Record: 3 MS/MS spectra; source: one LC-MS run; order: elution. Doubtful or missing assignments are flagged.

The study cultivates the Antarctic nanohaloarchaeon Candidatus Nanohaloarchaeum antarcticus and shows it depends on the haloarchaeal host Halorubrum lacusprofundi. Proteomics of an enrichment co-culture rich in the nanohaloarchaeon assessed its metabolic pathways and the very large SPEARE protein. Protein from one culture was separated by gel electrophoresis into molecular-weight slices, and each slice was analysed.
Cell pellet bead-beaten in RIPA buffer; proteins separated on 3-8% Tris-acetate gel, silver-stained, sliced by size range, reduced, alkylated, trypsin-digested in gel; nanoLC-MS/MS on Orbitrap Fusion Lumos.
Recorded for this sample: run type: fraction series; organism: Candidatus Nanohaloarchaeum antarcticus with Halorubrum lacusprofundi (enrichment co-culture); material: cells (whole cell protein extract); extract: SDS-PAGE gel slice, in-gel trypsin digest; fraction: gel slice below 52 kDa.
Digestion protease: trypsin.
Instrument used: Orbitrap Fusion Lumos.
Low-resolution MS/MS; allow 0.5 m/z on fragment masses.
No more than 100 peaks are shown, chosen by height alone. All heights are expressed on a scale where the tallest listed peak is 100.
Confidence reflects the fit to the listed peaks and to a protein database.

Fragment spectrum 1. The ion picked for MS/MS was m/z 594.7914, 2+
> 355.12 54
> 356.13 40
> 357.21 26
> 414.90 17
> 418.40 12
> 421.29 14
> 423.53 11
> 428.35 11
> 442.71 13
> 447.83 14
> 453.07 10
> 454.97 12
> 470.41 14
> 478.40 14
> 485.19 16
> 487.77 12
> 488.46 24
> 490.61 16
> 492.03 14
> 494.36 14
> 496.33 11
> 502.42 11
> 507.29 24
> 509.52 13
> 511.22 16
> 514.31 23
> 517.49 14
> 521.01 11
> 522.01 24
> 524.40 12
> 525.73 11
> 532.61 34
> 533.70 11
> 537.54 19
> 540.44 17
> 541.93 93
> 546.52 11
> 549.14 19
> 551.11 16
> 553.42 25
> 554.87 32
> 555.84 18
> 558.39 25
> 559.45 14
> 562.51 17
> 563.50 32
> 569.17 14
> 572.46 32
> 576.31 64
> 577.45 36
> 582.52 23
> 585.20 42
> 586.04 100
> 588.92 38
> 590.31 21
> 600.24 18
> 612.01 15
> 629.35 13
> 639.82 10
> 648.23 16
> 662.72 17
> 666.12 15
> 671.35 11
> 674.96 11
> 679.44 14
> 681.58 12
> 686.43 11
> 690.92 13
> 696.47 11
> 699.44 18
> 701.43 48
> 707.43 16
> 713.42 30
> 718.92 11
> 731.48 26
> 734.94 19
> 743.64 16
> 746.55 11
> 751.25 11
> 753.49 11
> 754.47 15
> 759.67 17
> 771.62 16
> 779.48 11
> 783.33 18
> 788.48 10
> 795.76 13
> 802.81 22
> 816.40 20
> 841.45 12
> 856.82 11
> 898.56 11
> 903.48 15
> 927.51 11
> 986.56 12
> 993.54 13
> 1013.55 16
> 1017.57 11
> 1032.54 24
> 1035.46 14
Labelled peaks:
y4	488.46
precursor-H2O^2	586.04
b5	701.43
y8	1032.54
ID: RHYEDLAER, possible, 40%

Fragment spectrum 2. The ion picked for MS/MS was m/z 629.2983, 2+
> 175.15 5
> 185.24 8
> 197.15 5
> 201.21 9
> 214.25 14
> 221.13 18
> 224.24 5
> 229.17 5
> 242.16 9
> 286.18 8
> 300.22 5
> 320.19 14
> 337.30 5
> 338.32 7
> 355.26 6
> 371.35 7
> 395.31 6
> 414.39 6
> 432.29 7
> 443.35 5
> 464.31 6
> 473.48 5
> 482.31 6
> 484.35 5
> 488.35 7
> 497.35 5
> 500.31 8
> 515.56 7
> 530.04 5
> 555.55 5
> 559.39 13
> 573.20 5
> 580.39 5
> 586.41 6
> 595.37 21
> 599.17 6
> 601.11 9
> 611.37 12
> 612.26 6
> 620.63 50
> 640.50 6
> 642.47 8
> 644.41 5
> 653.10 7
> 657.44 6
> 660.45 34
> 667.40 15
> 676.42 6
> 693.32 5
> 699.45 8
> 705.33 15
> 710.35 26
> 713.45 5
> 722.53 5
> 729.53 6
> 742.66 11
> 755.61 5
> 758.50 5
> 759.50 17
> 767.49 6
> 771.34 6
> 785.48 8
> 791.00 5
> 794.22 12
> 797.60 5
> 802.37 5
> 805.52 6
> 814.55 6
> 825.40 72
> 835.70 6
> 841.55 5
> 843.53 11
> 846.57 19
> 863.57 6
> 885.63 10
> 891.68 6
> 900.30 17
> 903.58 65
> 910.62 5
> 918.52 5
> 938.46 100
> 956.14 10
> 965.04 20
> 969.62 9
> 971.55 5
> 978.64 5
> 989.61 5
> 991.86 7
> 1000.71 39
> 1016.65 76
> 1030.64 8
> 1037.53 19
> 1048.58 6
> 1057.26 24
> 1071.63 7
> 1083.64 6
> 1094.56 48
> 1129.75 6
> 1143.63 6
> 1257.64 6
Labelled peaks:
y1	175.15
b2	221.13
y2-NH3	229.17
b3	320.19
y3	432.29
y4	595.37
precursor-H2O^2	620.63
y5-NH3	693.32
y5	710.35
y6	825.40
y7	938.46
y8	1037.53
b9	1083.64
y9	1094.56
ID: YGVLDDYWAR, confident, 98%

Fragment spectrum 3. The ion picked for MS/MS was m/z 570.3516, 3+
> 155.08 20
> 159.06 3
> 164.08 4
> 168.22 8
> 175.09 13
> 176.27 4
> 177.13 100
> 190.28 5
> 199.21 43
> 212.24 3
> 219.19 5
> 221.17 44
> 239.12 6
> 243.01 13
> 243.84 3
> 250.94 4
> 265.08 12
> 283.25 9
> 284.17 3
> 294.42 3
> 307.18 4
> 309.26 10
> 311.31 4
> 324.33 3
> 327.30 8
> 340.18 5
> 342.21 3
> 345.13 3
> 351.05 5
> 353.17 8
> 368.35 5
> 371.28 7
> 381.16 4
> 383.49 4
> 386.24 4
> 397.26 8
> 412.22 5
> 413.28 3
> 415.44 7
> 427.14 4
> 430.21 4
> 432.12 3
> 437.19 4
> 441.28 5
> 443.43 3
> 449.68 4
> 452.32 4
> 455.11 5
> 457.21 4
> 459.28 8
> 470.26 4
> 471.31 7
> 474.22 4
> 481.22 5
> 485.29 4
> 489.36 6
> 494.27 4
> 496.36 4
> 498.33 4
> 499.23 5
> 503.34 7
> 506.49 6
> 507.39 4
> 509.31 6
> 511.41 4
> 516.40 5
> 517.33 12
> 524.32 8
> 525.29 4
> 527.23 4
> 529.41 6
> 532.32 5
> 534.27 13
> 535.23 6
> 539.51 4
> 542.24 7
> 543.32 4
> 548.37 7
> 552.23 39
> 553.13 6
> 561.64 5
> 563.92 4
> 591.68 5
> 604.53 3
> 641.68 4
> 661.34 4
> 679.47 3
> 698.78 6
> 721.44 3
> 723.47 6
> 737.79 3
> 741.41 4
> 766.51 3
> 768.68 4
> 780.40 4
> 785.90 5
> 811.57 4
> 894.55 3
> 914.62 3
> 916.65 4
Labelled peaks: -
ID: none found